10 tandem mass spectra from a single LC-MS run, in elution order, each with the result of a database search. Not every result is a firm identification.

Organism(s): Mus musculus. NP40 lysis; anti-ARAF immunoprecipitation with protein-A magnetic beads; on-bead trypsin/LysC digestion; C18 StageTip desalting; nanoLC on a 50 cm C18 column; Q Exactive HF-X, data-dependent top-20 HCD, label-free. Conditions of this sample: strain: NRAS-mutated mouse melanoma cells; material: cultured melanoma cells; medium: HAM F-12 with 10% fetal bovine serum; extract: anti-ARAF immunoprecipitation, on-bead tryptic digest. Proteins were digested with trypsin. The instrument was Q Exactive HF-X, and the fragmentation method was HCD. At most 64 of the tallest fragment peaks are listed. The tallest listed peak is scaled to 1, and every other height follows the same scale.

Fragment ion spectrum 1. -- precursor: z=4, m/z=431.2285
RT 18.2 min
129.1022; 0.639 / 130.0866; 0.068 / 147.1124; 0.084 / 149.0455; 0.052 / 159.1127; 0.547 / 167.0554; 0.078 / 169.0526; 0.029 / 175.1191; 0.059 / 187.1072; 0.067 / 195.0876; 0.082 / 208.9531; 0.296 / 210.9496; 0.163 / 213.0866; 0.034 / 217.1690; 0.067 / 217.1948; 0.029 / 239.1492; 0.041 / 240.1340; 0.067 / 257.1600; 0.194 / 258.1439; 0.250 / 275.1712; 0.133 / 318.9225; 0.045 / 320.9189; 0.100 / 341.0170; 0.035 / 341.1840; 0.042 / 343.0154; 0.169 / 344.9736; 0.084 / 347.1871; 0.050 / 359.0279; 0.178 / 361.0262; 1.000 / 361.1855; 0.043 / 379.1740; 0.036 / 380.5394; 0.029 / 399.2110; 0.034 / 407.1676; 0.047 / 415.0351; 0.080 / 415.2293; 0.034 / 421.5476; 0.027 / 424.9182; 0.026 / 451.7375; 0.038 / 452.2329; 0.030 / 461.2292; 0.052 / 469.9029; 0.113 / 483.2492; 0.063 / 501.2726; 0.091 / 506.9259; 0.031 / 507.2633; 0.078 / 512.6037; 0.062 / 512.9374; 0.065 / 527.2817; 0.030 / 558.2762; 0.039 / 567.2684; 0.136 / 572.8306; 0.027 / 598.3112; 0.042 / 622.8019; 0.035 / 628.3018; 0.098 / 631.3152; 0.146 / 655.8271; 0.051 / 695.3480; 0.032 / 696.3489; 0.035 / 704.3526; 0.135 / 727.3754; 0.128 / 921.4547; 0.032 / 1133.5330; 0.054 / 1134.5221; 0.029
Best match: SVKPDGHVSRTPADQK
Confidence: very high, 99%
Runners-up: none
Monoisotopic mass: 1720.8856 Da
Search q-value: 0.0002
Protein match: E3 ubiquitin-protein ligase MYCBP2 (Mycbp2, Q7TPH6)
Peaks accounted for: y1-H2O at 129.1022, y1-NH3 at 130.0866, y1 at 147.1124, a2 at 159.1127, b2 at 187.1072, y2-H2O at 257.1600, y2-NH3 at 258.1439, y2 at 275.1712, internal-KPD at 341.1840, b7²⁺ at 361.1855, y11³⁺ at 399.2110, internal-PDGH at 407.1676, y8²⁺ at 451.7375, y4 at 461.2292, y13³⁺ at 469.9029, b14³⁺ at 483.2492, y9²⁺ at 501.2726, y14³⁺ at 512.6037, y14³⁺ 13C at 512.9374, b5 at 527.2817, y11²⁺ at 598.3112, y12²⁺ at 655.8271, y13-H2O²⁺ at 695.3480, y13²⁺ at 704.3526

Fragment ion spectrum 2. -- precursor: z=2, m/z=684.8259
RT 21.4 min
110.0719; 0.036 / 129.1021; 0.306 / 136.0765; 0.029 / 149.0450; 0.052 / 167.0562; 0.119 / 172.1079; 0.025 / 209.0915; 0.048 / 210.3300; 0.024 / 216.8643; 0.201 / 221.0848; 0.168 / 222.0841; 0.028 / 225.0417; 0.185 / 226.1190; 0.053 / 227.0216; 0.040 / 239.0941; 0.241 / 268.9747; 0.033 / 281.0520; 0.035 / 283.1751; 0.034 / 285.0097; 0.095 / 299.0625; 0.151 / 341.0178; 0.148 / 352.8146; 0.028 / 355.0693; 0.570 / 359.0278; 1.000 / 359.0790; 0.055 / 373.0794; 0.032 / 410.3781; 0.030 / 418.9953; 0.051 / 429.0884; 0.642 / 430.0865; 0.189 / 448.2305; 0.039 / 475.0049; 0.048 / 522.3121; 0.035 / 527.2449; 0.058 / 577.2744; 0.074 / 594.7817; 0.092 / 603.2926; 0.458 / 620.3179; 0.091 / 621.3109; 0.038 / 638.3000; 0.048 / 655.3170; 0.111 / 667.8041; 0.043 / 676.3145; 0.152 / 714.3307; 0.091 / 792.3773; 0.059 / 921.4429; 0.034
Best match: GAYREHPYGRY
Confidence: high, 90%
Runners-up: none
Monoisotopic mass: 1367.6371 Da
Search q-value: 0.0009
Protein match: KH domain-containing, RNA-binding, signal transduction-associated protein 1 (Khdrbs1, Q60749)
Peaks accounted for: immonium H at 110.0719, immonium Y at 136.0765, b4 at 448.2305, b5 at 577.2744, y5-NH3 at 638.3000, y5 at 655.3170, precursor-NH3²⁺ at 676.3145, b6 at 714.3307, y6 at 792.3773

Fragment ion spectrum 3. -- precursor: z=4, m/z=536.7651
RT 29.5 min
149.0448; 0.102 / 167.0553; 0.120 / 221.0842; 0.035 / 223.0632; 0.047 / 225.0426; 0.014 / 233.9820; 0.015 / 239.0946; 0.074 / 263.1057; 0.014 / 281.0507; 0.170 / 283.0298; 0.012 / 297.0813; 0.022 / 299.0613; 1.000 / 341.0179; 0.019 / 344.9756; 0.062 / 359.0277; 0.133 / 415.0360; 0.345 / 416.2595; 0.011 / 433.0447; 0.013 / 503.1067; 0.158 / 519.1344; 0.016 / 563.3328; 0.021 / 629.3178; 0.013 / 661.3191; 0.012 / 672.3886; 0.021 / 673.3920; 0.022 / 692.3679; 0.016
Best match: YRRKPM[Oxidation]SQEEMEFIQR
Confidence: moderate, 80%
Runners-up: YRRKPMSQEEM[Oxidation]EFIQR - very low, 10%
The doubt is over which residue is modified.
Peaks accounted for, assuming the first: y3 at 416.2595, y4 at 563.3328, b10²⁺ at 661.3191, y5 at 692.3679

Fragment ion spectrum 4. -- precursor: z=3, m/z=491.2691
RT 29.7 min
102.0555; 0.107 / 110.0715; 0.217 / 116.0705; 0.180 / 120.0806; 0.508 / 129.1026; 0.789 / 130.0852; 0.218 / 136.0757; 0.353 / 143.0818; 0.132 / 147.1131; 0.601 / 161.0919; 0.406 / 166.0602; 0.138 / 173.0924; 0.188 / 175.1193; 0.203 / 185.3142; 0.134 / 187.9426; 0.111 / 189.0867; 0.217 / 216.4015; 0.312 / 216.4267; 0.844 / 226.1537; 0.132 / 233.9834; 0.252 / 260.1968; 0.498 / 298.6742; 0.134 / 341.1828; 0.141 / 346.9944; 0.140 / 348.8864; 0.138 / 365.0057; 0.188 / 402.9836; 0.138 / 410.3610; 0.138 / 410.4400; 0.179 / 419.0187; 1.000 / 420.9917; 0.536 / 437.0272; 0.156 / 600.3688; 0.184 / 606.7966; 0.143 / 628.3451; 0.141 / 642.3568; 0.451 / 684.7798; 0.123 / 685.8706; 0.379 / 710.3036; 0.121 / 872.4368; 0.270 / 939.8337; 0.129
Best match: TSGLRPMEPKDIK
Confidence: high, 90%
Runners-up: none
Monoisotopic mass: 1470.7864 Da
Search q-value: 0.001
Protein match: Glycylpeptide N-tetradecanoyltransferase 2 (Nmt2, O70311)
Peaks accounted for: immonium E at 102.0555, y1-H2O at 129.1026, y1-NH3 at 130.0852, y1 at 147.1131, a2 at 161.0919, b2 at 189.0867, y2 at 260.1968, b4-H2O at 341.1828, y5 at 600.3688, b11²⁺ at 606.7966, y11²⁺ at 642.3568, y12²⁺ at 685.8706, b8 at 872.4368

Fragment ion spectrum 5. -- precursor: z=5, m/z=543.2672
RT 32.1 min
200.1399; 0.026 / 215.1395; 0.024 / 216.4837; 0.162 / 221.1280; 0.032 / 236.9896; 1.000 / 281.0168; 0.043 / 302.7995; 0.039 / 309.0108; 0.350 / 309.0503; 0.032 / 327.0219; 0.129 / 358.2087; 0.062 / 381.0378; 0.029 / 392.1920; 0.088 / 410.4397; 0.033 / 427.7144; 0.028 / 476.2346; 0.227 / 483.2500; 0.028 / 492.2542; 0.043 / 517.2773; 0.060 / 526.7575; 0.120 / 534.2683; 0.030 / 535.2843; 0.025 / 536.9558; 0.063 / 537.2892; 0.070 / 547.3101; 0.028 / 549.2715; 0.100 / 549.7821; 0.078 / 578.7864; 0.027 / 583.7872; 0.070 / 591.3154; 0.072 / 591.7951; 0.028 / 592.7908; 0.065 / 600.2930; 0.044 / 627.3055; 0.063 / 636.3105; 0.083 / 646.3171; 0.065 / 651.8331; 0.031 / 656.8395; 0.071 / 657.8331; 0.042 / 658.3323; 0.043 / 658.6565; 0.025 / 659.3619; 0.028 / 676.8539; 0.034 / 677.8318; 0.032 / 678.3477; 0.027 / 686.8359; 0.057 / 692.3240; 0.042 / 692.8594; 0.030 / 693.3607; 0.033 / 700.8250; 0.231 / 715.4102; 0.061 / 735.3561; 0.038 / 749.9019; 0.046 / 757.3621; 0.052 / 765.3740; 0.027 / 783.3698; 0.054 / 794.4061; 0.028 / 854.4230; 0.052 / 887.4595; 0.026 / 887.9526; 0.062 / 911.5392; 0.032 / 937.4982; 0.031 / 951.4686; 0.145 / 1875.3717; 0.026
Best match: RNSSPRSPTNSSEIFTPAHEENVR
Confidence: very high, 99%
Runners-up: none
Monoisotopic mass: 2711.3012 Da
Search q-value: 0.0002
Protein match: Mapk-regulated corepressor-interacting protein 1 (Mcrip1, Q3UGS4)
Peaks accounted for: y6²⁺ at 392.1920, y7²⁺ at 427.7144, y8²⁺ at 476.2346, b9-H2O²⁺ at 483.2500, b9²⁺ at 492.2542, y4 at 517.2773, y9²⁺ at 526.7575, b10²⁺ at 549.2715, b11-H2O²⁺ at 583.7872, b11²⁺ at 592.7908, y10²⁺ at 600.2930, b12-H2O²⁺ at 627.3055, b12²⁺ at 636.3105, y5 at 646.3171, y11²⁺ at 656.8395, b13-NH3²⁺ at 692.3240, b13²⁺ at 700.8250, b14²⁺ at 757.3621, y6-H2O at 765.3740, y6 at 783.3698, y7 at 854.4230, y8 at 951.4686

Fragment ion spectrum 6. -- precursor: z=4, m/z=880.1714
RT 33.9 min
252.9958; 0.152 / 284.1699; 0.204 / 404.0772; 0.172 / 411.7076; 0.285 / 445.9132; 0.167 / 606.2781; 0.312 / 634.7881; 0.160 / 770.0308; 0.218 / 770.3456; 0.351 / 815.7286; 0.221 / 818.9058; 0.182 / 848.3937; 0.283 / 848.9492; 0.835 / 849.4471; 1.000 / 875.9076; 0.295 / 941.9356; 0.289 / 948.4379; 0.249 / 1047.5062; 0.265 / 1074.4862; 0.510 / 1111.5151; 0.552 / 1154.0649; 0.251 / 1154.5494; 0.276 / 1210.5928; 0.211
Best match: FYGRNSSYVHGGVDASGKPQEAVYGQNDIHHK
Confidence: high, 90%
Runners-up: none
Monoisotopic mass: 3516.6559 Da
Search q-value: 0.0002
Protein match: Ras GTPase-activating protein-binding protein 2 (G3bp2, P97379)
Peaks accounted for: y2 at 284.1699, b10²⁺ at 606.2781, b11²⁺ at 634.7881, b22³⁺ at 770.0308, b14²⁺ at 770.3456, precursor-NH3⁴⁺ at 875.9076, b18²⁺ at 941.9356, y19²⁺ at 1047.5062, b9 at 1074.4862, y9 at 1111.5151, y22²⁺ at 1154.0649, b22²⁺ at 1154.5494, y10 at 1210.5928

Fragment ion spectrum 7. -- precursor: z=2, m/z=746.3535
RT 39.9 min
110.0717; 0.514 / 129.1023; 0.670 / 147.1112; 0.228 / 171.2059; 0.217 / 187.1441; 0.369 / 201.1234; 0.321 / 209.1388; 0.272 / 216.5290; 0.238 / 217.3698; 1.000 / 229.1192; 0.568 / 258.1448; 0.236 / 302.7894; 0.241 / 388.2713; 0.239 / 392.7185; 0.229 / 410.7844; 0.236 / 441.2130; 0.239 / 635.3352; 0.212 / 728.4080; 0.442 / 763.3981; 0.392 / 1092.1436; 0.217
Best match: VEEENQGAIDM[Oxidation]IK
Confidence: high, 90%
Runners-up: none
Monoisotopic mass: 1490.6923 Da
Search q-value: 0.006
Protein match: Cytospin-B (Specc1, Q5SXY1)
Peaks accounted for: y1-H2O at 129.1023, y1 at 147.1112, a2 at 201.1234, b2 at 229.1192, y5 at 635.3352, y7 at 763.3981

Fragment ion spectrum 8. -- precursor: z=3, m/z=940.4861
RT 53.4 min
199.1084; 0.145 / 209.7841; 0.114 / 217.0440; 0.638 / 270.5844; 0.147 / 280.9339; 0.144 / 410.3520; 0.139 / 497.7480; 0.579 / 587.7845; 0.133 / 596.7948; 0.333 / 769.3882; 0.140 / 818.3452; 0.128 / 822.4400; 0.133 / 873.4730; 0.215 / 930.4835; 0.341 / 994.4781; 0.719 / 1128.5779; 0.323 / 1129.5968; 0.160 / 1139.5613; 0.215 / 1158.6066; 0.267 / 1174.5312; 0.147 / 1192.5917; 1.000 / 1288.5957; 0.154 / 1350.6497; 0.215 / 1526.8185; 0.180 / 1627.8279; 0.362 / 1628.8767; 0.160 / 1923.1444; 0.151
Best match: LSVGSVSSRPSTPTLGTPTPQTM[Oxidation]SVSTK
Confidence: high, 90%
Runners-up: none
Monoisotopic mass: 2818.4382 Da
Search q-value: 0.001
Protein match: Transcription initiation factor TFIID subunit 9 (Taf9, Q8VI33)
Peaks accounted for: internal-TP at 199.1084, y9²⁺ at 497.7480, y11-H2O²⁺ at 587.7845, y11²⁺ at 596.7948, y7 at 769.3882, b9 at 873.4730, y9-CH4SO at 930.4835, y9 at 994.4781, y11-CH4SO at 1128.5779, b12 at 1158.6066, y11 at 1192.5917, y13 at 1350.6497, b16 at 1526.8185

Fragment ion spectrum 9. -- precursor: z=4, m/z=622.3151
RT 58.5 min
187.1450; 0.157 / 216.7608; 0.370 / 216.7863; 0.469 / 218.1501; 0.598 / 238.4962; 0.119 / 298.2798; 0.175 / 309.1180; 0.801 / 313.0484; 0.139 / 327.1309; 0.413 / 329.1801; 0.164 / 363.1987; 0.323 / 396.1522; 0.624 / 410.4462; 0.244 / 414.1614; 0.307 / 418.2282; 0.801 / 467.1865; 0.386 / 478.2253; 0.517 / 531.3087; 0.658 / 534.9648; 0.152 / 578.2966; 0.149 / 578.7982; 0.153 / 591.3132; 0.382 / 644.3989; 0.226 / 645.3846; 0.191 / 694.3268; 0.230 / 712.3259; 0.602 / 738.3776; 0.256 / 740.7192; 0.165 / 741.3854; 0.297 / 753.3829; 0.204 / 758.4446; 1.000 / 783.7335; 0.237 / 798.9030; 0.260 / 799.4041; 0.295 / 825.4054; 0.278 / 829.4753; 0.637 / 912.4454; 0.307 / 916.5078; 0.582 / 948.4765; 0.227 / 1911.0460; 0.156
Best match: HEARPLADLRDNSVSSFLDSTR
Confidence: high, 90%
Runners-up: none
Monoisotopic mass: 2485.2310 Da
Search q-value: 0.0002
Protein match: Protein PML (Pml, Q60953)
Peaks accounted for: y3 at 363.1987, y4 at 478.2253, y5 at 591.3132, y6 at 738.3776, y20³⁺ at 740.7192, y21³⁺ at 783.7335, y14²⁺ at 798.9030, y14²⁺ 13C at 799.4041, y7 at 825.4054, y8 at 912.4454, b17²⁺ at 948.4765

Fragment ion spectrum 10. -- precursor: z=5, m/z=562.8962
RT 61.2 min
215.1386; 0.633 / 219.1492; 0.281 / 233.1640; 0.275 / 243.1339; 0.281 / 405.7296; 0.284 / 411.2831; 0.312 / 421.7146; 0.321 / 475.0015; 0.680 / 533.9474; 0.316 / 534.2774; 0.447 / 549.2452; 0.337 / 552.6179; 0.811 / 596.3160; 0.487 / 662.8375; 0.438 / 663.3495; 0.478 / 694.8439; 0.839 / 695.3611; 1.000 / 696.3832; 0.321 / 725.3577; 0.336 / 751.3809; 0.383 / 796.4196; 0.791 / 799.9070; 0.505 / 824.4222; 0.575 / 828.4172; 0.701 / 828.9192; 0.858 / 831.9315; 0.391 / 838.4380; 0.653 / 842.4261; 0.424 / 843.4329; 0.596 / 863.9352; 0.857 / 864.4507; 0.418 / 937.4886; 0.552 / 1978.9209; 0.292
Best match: LEDGRGPLVFAGPIFM[Oxidation]NHREQALAR
Confidence: high, 90%
Runners-up: none
Monoisotopic mass: 2809.4446 Da
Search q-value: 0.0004
Protein match: E3 ubiquitin-protein ligase MYCBP2 (Mycbp2, Q7TPH6)
Peaks accounted for: a2 at 215.1386, b2 at 243.1339, b10-NH3²⁺ at 534.2774, y14³⁺ at 552.6179, y11²⁺ at 694.8439, b7 at 725.3577, y12²⁺ at 751.3809, y14-CH4SO²⁺ at 796.4196, y13²⁺ at 799.9070, y14²⁺ at 828.4172, y14²⁺ 13C at 828.9192, b8 at 838.4380, y15²⁺ at 863.9352, y16²⁺ at 937.4886